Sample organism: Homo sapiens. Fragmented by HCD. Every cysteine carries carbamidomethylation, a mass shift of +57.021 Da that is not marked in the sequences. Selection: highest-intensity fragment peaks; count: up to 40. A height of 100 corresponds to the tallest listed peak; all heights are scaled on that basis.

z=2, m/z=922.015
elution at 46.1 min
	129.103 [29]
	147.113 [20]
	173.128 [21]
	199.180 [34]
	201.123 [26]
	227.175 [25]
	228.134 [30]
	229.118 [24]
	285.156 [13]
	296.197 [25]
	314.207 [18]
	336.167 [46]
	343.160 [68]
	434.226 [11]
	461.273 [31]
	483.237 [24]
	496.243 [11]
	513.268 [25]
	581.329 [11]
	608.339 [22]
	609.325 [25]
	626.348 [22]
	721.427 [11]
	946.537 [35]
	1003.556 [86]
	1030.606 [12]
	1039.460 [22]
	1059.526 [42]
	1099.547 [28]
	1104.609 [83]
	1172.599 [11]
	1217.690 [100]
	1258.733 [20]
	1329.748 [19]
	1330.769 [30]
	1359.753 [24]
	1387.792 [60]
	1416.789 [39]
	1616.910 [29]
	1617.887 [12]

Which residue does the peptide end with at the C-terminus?
Lysine, symbol K.

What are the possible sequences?
VENLGILTGPQLFSLNK (90%)

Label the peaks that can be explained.
ion	m/z
y1 +K	147.113
y4 +SLN	461.273
y5 +F	608.339
y6 +L	721.427
y8 +PQ	946.537
y9 +G	1003.556
y10 +T	1104.609
y11 +L	1217.690
y12 +I	1330.769
y13 +G	1387.792
b2 +VE	229.118
b3 +N	343.160
b5 +LG	513.268
b6 +I	626.348
y1-H2O	129.103
b5-NH3	496.243
b6-NH3	609.325
a2	201.123
int. IL-CO	199.180
int. IL	227.175
int. NL	228.134
int. NLG	285.156

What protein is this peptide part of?
Epidermal growth factor receptor kinase substrate 8-like protein 2 (EPS8L2, Q9H6S3), residues 647 to 663.

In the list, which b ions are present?
b2, b3, b5 and b6.

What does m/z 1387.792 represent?
m/z 1387.792 is labelled y13, which refers to the last 13 residues (GILTGPQLFSLNK), charge 1+.

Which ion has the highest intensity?
Ion: y11. m/z: 1217.690. Corresponds to the last 11 residues (LTGPQLFSLNK), charge 1+.